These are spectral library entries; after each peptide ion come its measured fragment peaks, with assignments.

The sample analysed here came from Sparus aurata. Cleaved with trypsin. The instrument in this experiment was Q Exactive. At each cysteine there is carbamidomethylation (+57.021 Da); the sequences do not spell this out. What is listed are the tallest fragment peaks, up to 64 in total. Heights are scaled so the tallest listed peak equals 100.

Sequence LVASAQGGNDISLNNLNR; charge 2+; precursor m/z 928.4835
1) [129.101,11%]
2) [144.331,8%]
3) [159.075,15%] internal-AS
4) [171.111,6%] internal-VA
5) [175.118,27%] y1
6) [183.148,9%]
7) [185.164,64%] a2
8) [196.454,10%]
9) [200.102,13%] internal-AQ
10) [212.101,14%] internal-ASA-H2O
11) [213.158,61%] b2
12) [226.117,14%]
13) [230.112,9%] internal-ASA
14) [234.122,7%]
15) [237.122,9%]
16) [258.143,7%] internal-VAS
17) [262.117,9%]
18) [269.122,7%] internal-SAQ-H2O
19) [282.886,9%]
20) [282.900,8%]
21) [284.195,26%] b3
22) [287.134,9%] internal-SAQ
23) [289.160,16%] y2
24) [343.196,6%]
25) [353.216,18%] b4-H2O
26) [357.247,10%]
27) [358.170,10%] internal-ASAQ
28) [371.227,13%] b4
29) [402.244,11%] y3
30) [412.217,6%]
31) [424.254,6%] b5-H2O
32) [441.215,7%]
33) [442.016,11%]
34) [442.264,8%] b5
35) [462.229,9%]
36) [516.287,21%] y4
37) [599.853,8%]
38) [607.298,11%]
39) [613.302,7%] y5-NH3
40) [630.328,29%] y5
41) [688.811,6%]
42) [689.315,15%]
43) [743.412,17%] y6
44) [785.834,16%]
45) [787.388,6%]
46) [802.373,33%]
47) [813.419,8%] y7-NH3
48) [830.443,86%] y7
49) [877.394,10%]
50) [943.527,37%] y8
51) [1058.553,22%] y9
52) [1172.594,19%] y10
53) [1213.583,31%]
54) [1229.619,37%] y11
55) [1269.616,12%] y12-NH3
56) [1286.639,100%] y12
57) [1397.673,21%] y13-NH3
58) [1414.691,33%] y13
59) [1415.693,35%] y13 13C
60) [1485.734,25%] y14
61) [1572.761,13%] y15
62) [1573.771,14%] y15 13C
63) [1643.799,18%] y16
64) [1768.200,8%]
Probability: 99%

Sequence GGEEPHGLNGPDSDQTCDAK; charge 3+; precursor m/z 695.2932
1) [144.329,27%]
2) [147.111,41%] y1
3) [157.060,20%]
4) [183.075,18%]
5) [185.091,30%]
6) [185.127,27%]
7) [187.070,23%]
8) [196.453,25%]
9) [197.127,33%]
10) [199.070,18%]
11) [213.085,35%]
12) [216.096,19%] a3
13) [218.149,60%] y2
14) [235.117,28%]
15) [240.096,25%]
16) [243.107,26%]
17) [244.091,71%] b3
18) [268.128,22%]
19) [270.107,34%] internal-GPD
20) [282.891,35%]
21) [286.102,18%]
22) [335.641,22%]
23) [344.154,18%]
24) [356.192,20%]
25) [372.149,46%]
26) [372.221,73%]
27) [427.191,45%]
28) [442.007,29%]
29) [443.260,29%]
30) [493.204,50%] y4
31) [526.260,25%]
32) [559.722,24%] y10-H2O++
33) [594.251,73%] y5
34) [595.285,38%]
35) [606.763,28%]
36) [638.762,38%]
37) [659.331,20%]
38) [705.286,53%] y6-NH3
39) [722.310,30%] y6
40) [746.363,45%]
41) [777.352,36%] b8
42) [781.308,18%]
43) [785.835,37%]
44) [798.333,45%]
45) [837.340,52%] y7
46) [879.389,19%]
47) [891.383,26%] b9
48) [897.401,48%]
49) [904.438,24%]
50) [904.845,20%]
51) [920.424,22%]
52) [924.369,53%] y8
53) [930.393,18%] b10-H2O
54) [931.388,22%] b10-NH3
55) [948.411,40%] b10
56) [991.467,22%]
57) [992.483,59%]
58) [1039.396,37%] y9
59) [1092.509,28%]
60) [1147.548,23%]
61) [1171.552,48%]
62) [1189.560,100%]
63) [1207.569,31%]
64) [1768.065,29%]
Probability: 99%

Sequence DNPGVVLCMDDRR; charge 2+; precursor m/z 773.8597
1) [110.070,13%]
2) [112.086,10%] imm. R-NH3
3) [115.086,9%]
4) [120.080,12%]
5) [129.102,30%]
6) [130.086,16%]
7) [136.074,12%]
8) [147.112,29%]
9) [155.081,17%] internal-PG
10) [159.075,10%]
11) [169.095,10%]
12) [173.127,9%]
13) [175.118,58%] y1
14) [185.090,10%]
15) [187.070,11%]
16) [201.122,9%]
17) [213.085,12%]
18) [226.117,11%]
19) [226.153,11%]
20) [228.096,13%]
21) [230.076,44%] b2
22) [244.163,12%]
23) [254.148,16%] internal-PGV
24) [331.218,62%] y2
25) [341.143,10%]
26) [353.215,9%] internal-PGVV
27) [367.122,17%] b4-NH3
28) [384.148,25%] b4
29) [402.211,15%]
30) [419.222,9%]
31) [442.034,9%]
32) [446.245,20%] y3
33) [483.217,22%] b5
34) [582.282,11%] b6
35) [585.333,31%]
36) [605.285,16%]
37) [610.793,12%] y10++
38) [628.796,12%]
39) [650.314,26%] y11-H2O++
40) [650.809,34%] y11-NH3++
41) [659.319,64%] y11++
42) [706.331,17%]
43) [707.828,19%] y12-NH3++
44) [716.341,98%] y12++
45) [716.842,100%] y12++ 13C
46) [764.851,9%] p-H2O++
47) [765.343,21%] p-NH3++
48) [811.386,9%]
49) [815.258,10%]
50) [833.370,10%]
51) [835.311,12%] y6-NH3
52) [866.363,20%]
53) [915.451,9%]
54) [948.395,12%] y7-NH3
55) [979.443,16%]
56) [987.422,9%]
57) [1029.461,12%]
58) [1043.370,11%]
59) [1044.487,10%]
60) [1047.459,17%] y8-NH3
61) [1115.530,10%]
62) [1201.580,10%]
63) [1202.572,19%] y10-H2O
64) [1299.610,11%] y11-H2O
Probability: 99%

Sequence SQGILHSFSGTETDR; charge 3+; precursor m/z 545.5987
1) [115.086,13%]
2) [120.080,88%] imm. F
3) [129.065,20%]
4) [129.102,86%]
5) [130.086,27%]
6) [130.097,12%]
7) [131.081,21%] internal-GT-CO
8) [133.042,12%]
9) [136.075,63%]
10) [143.117,31%] internal-GI-CO
11) [147.112,67%]
12) [157.096,14%]
13) [158.092,14%] y1-NH3
14) [159.076,22%] internal-GT
15) [164.033,13%]
16) [171.112,20%] internal-GI
17) [173.127,17%]
18) [175.118,93%] y1
19) [179.047,20%]
20) [181.060,41%]
21) [183.112,13%]
22) [185.091,17%]
23) [187.143,25%]
24) [197.127,24%]
25) [199.070,21%] b2-NH3
26) [199.180,18%]
27) [201.122,19%]
28) [207.111,12%]
29) [212.102,17%]
30) [215.138,32%]
31) [216.097,66%] b2
32) [225.097,16%] internal-HS
33) [226.117,14%]
34) [242.148,14%]
35) [251.148,29%] internal-LH
36) [258.143,14%]
37) [273.117,22%] b3
38) [372.221,16%]
39) [374.165,12%] y3-NH3
40) [391.191,27%] y3
41) [393.259,12%]
42) [416.224,15%]
43) [421.254,15%] internal-GILH
44) [508.284,16%]
45) [520.233,19%] y4
46) [559.743,30%] y10-H2O++
47) [568.748,47%] y10++
48) [621.282,14%] y5
49) [625.293,15%] y11++
50) [660.344,17%]
51) [676.372,12%]
52) [677.369,15%]
53) [678.301,35%] y6
54) [701.338,13%] y13-H2O++
55) [710.342,44%] y13++
56) [753.350,12%]
57) [765.331,50%] y7
58) [765.859,16%] y14-NH3++
59) [848.473,13%]
60) [874.478,16%]
61) [912.398,43%] y8
62) [981.419,17%] y9-H2O
63) [999.432,100%] y9
64) [1136.489,24%] y10
Probability: 99%